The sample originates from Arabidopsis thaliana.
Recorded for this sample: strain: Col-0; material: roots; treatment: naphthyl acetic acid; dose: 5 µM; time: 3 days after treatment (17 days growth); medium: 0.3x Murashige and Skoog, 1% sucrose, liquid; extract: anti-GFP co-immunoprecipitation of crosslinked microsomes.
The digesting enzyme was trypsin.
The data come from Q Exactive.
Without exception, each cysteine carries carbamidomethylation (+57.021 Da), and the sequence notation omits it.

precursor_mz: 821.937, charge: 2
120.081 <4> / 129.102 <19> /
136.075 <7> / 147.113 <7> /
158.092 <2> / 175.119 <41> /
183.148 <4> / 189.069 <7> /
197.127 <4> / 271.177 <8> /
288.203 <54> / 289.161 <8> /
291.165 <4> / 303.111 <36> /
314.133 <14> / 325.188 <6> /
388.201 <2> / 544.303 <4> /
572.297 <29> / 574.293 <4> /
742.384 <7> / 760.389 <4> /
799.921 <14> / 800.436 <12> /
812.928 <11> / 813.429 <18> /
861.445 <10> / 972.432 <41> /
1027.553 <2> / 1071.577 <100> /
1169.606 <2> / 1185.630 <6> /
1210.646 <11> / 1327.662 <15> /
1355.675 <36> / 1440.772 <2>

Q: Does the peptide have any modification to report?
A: No.

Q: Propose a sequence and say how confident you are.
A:
#1 MGNLRPLTGTQGEIR, probability 99%

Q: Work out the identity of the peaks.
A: 158.092 (y1-NH3) | 175.119 (y1) | 189.069 (b2) | 271.177 (y2-NH3) | 288.203 (y2) | 303.111 (b3) | 544.303 (a5) | 572.297 (b5) | 742.384 (y7-H2O) | 760.389 (y7) | 812.928 (precursor-H2O++) | 813.429 (precursor-NH3++) | 861.445 (y8) | 1071.577 (y10) | 1169.606 (b11) | 1210.646 (y11-NH3) | 1355.675 (b13)